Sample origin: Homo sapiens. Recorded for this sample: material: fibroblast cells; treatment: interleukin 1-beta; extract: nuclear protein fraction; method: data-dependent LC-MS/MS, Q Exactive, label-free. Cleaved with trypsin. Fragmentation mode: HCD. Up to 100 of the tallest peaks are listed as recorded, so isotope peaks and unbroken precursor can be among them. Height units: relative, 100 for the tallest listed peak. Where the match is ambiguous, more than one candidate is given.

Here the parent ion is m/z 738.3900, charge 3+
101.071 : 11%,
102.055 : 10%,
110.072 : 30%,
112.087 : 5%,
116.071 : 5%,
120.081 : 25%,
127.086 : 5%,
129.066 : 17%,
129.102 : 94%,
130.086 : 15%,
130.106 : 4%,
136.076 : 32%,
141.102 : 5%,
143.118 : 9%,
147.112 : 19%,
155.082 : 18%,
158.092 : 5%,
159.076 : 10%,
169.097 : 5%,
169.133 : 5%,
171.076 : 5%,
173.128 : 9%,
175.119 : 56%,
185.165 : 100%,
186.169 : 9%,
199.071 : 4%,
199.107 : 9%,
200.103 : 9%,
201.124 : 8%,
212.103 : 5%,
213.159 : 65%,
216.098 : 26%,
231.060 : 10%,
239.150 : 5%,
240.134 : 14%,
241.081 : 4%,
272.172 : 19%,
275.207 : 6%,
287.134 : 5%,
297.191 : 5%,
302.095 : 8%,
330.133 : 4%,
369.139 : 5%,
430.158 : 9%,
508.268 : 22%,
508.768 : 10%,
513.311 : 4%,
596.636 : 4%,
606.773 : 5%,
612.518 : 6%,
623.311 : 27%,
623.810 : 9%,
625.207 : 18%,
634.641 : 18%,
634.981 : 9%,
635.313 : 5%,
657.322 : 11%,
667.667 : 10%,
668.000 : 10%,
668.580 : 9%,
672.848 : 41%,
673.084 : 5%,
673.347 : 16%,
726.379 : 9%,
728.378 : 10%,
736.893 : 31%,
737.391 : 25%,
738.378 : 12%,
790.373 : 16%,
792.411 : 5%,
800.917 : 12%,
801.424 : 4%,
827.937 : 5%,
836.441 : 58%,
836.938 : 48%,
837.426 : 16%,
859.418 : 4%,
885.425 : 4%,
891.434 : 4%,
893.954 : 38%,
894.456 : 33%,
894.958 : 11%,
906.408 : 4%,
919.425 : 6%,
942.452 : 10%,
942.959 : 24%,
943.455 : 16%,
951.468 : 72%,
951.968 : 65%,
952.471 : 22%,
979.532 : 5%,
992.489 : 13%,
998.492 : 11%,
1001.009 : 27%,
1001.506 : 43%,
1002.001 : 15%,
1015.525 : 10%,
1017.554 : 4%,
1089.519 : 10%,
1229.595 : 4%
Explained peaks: 175.12 is y1, 1015.53 is y8, 508.27 is y8++, 623.31 is y10++, 672.85 is y11++, 800.92 is y13++, 836.44 is y14++, 893.95 is y15++, 951.47 is y16++, 1001.01 is y17++, 667.67 is y17+++, 213.16 is b2, 158.09 is y1-NH3, 287.13 is y2-NH3, 998.49 is y8-NH3, 728.38 is y12-NH3++, 792.41 is y13-NH3++, 942.96 is y16-NH3++, 992.49 is y17-NH3++, 185.17 is a2, 173.13 is internal-VT-CO, 200.10 is internal-AQ, 201.12 is internal-VT, 231.06 is internal-N[Deamidated]D, 430.16 is internal-N[Deamidated]DAQ, 101.07 is imm(Q), 102.06 is imm(E), 112.09 is imm(R-NH3), 186.17 is a2 M+1, 508.77 is y8++ M+1, 623.81 is y10++ M+1, 668.00 is y17+++ M+1, 673.35 is y11++ M+1, 801.42 is y13++ M+1, 836.94 is y14++ M+1, 894.46 is y15++ M+1, 894.96 is y15++ M+2, 943.46 is y16-NH3++ M+1, 951.97 is y16++ M+1, 952.47 is y16++ M+2, 1001.51 is y17++ M+1, 1002.00 is y17++ M+2
Sequence: VLVN[Deamidated]DAQKVTEGQQERLER
Confidence: 99%
Alternatives: none in contention
PTMs: deamidation on N4; Bond coverage: 9 of 18; From protein: Transcription intermediary factor 1-beta (TRIM28, Q13263); Observed mass: 2212.148 Da